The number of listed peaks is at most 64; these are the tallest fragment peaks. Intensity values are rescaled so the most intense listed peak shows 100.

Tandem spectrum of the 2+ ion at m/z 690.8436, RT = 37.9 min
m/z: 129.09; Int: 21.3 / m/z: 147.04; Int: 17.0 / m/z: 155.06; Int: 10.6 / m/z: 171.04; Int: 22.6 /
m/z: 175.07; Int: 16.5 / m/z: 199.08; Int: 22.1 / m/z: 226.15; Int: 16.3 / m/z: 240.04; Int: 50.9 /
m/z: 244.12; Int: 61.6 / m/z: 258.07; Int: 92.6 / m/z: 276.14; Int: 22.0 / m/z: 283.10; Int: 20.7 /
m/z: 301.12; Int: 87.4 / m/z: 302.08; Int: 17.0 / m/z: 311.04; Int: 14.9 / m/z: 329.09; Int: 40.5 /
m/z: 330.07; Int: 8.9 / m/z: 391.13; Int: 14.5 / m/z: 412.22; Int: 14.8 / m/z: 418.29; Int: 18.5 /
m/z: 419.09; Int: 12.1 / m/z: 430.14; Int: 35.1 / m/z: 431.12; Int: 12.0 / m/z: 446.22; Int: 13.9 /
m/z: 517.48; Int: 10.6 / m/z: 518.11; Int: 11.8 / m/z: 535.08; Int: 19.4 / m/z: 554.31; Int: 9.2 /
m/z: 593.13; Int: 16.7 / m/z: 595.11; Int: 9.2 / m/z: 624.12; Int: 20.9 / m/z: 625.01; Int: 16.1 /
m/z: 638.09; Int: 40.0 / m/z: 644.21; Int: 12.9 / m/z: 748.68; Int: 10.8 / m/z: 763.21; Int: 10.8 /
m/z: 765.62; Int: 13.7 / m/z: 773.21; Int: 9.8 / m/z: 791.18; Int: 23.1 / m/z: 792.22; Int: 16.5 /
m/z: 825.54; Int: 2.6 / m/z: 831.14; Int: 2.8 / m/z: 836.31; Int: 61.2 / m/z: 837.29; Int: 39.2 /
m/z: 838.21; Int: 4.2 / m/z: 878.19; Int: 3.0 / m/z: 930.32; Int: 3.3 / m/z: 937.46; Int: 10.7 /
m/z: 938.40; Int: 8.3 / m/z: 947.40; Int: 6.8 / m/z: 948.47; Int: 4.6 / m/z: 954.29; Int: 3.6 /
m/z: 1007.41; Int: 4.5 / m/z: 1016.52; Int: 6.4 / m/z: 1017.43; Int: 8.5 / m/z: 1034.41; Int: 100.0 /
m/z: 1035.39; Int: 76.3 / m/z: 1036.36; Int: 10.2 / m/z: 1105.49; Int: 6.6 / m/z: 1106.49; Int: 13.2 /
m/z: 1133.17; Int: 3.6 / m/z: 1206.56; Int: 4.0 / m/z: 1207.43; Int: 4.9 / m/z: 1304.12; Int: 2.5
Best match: SSTAPTPNAYFPK
Confidence in the match: secure, 99%
Formula: C63H93N15O20
Precursor error: +0.4 ppm
Share of listed intensity explained: 51%
Stretches of unproven order: P7-A9, P12-K13
Fragment matches: 244.12 y2 | 391.13 y3 | 554.31 y4 | 836.31 y7 | 937.46 y8 | 1034.41 y9 | 518.11 y9^2+ | 1105.49 y10 | 175.07 b2 | 276.14 b3 | 129.09 y1-H2O | 226.15 y2-H2O | 1016.52 y9-H2O | 1017.43 y9-NH3 | 258.07 b3-H2O | 329.09 b4-H2O | 624.12 b7-H2O | 147.04 y1 or a2 | 837.29 y7 isotope | 938.40 y8 isotope | 1035.39 y9 isotope

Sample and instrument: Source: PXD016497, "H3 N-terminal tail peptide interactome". Material from Xenopus laevis was analysed. The proteins were cleaved with trypsin. Spectra were recorded on Orbitrap Fusion using HCD fragmentation. The fragment scans are low resolution (about ±0.5 m/z).